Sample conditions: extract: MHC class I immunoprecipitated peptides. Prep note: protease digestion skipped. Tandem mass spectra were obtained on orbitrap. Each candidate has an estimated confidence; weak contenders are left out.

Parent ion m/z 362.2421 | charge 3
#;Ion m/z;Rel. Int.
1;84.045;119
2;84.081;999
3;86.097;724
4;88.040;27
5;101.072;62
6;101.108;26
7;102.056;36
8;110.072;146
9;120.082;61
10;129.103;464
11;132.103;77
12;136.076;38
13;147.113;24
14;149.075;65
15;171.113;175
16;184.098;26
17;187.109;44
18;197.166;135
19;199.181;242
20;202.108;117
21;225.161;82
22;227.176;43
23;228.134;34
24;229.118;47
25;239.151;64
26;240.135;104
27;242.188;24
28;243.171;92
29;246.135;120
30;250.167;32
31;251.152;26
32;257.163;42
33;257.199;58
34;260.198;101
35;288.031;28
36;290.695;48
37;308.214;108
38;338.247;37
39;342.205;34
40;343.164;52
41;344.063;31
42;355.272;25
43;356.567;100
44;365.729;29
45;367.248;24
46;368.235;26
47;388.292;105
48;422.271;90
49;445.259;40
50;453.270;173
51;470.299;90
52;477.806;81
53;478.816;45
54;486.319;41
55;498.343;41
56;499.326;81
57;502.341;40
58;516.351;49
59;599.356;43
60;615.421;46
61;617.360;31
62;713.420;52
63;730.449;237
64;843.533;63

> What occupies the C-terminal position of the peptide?
That is leucine or isoleucine (L/I).

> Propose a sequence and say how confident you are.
{"KLIDVQKKL": "99%"}

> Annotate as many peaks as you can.
84.045 is imm(Q-NH3), 84.081 is imm(K-NH3), 86.097 is imm(L/I), 88.040 is imm(D), 101.072 is imm(Q), 101.108 is a1+, 132.103 is y1+, 225.161 is b2-NH3+, 242.188 is b2+, 243.171 is y2-NH3+, 250.167 is y4-NH3++, 260.198 is y2+, 308.214 is y5++, 338.247 is b3-NH3+, 342.205 is int. LID, 343.164 is int. DVQ, 355.272 is b3+, 356.567 is parent-NH3+++, 365.729 is y6++, 388.292 is y3+, 422.271 is y7++, 453.270 is b4-NH3+, 470.299 is b4+, 478.816 is y8++, 498.343 is y4-H2O+, 499.326 is y4-NH3+, 516.351 is y4+, 615.421 is y5+, 713.420 is y6-NH3+, 730.449 is y6+, 843.533 is y7+

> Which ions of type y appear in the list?
y1, y2, y3, y4, y5, y6, y7 and y8.

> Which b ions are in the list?
b2, b3 and b4.

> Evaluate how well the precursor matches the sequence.
The expected m/z is 362.2411, making the error +2.7 ppm.